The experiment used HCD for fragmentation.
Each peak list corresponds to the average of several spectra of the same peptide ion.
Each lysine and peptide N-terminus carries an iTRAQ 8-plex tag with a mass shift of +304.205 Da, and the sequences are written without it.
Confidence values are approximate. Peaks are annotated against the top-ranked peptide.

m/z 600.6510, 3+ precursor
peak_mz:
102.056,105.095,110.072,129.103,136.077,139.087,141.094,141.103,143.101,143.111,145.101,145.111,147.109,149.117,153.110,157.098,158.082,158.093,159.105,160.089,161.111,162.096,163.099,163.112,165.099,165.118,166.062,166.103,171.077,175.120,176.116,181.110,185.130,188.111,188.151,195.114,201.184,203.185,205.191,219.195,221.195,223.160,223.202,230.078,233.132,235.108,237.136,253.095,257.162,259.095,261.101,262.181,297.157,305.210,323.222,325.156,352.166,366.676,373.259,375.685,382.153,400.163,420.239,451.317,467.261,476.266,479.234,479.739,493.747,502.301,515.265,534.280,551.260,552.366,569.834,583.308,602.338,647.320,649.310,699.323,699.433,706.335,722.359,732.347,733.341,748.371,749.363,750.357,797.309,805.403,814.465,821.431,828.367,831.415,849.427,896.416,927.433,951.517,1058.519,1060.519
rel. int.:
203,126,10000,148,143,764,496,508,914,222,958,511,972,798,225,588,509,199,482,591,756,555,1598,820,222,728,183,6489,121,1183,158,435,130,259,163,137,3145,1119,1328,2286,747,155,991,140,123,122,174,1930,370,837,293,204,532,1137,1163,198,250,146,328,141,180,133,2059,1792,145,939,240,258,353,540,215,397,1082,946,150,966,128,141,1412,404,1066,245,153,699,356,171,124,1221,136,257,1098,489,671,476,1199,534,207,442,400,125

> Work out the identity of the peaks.
m/z 110.072: H immonium
m/z 305.210: whole tag
m/z 352.166: internal-VHD
m/z 400.163: internal-HDF
m/z 420.239: b1
m/z 451.317: y1
m/z 467.261: y5-H2O^2+
m/z 476.266: y5^2+
m/z 493.747: b6^2+
m/z 534.280: b2
m/z 551.260: b7^2+
m/z 552.366: y2
m/z 649.310: b3
m/z 699.433: y3
m/z 722.359: a4
m/z 732.347: b4-H2O
m/z 733.341: b4-NH3
m/z 750.357: b4
m/z 814.465: y4
m/z 821.431: a5
m/z 831.415: b5-H2O
m/z 849.427: b5
m/z 951.517: y5

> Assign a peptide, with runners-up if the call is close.
N[Deamidated]NDTVHDFTK
Certainty: probable, 95%
Competing matches: none

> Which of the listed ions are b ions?
b1, b2, b3, b4, b5, b6 and b7.

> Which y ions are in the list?
y1, y2, y3, y4 and y5.

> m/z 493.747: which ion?
The peak at m/z 493.747 is the ion b6^2+, which here means the first 6 residues (NNDTVH), charge 2+.